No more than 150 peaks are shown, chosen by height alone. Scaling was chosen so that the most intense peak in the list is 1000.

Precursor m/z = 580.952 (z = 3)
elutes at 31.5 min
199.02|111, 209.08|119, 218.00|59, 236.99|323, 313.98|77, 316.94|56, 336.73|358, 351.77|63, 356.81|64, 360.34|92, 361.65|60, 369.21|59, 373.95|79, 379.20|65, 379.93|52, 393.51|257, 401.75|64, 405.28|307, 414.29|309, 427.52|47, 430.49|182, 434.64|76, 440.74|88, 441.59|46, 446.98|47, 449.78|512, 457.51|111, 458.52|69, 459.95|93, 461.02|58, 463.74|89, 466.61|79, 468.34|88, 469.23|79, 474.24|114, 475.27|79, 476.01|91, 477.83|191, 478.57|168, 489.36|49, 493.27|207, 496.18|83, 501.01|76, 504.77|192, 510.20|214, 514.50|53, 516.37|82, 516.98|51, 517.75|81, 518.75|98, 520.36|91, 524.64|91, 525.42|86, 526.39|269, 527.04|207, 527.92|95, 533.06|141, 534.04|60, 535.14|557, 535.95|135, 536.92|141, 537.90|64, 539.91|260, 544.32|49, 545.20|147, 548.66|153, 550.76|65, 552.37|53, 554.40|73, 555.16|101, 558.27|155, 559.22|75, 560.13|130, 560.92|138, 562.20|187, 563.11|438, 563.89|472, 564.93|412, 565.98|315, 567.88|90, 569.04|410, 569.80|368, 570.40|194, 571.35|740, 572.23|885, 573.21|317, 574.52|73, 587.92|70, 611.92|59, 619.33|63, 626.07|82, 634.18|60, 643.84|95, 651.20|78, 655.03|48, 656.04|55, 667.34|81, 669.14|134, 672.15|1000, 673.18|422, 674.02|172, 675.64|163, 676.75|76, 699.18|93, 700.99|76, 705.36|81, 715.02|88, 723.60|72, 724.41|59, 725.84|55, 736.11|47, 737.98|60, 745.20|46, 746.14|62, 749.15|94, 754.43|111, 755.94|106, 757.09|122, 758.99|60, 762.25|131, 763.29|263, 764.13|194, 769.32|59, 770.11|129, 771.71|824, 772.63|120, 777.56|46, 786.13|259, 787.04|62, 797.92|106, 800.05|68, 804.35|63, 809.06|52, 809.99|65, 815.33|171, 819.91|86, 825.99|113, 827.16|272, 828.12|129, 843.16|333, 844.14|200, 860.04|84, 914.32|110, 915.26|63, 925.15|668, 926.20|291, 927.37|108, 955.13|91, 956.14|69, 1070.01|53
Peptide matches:
- VVDGPNSSAAGNPDEIAK | high
Theoretical neutral mass: 1739.8326 Da; Matched intensity: 30%; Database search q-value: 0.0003
Peak labels: 199.02 b2, 218.00 y2, 336.73 y6(2+), 405.28 b9-H2O(2+), 414.29 b9(2+), 449.78 b10(2+), 457.51 y9(2+), 459.95 y4, 493.27 y10(2+), 535.14 b12(2+), 536.92 y11(2+), 669.14 b7, 672.15 y6, 673.18 y6 isotope, 762.25 b16(2+), 771.71 y16(2+), 786.13 y7, 787.04 y7 isotope, 797.92 b17(2+), 827.16 b9, 828.12 b9 isotope, 843.16 y8, 844.14 y8 isotope, 914.32 y9, 915.26 y9 isotope, 955.13 b11, 956.14 b11 isotope

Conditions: Protease for the digest: trypsin. Fragmentation technique: CID. Low-resolution MS/MS; allow 0.5 m/z on fragment masses.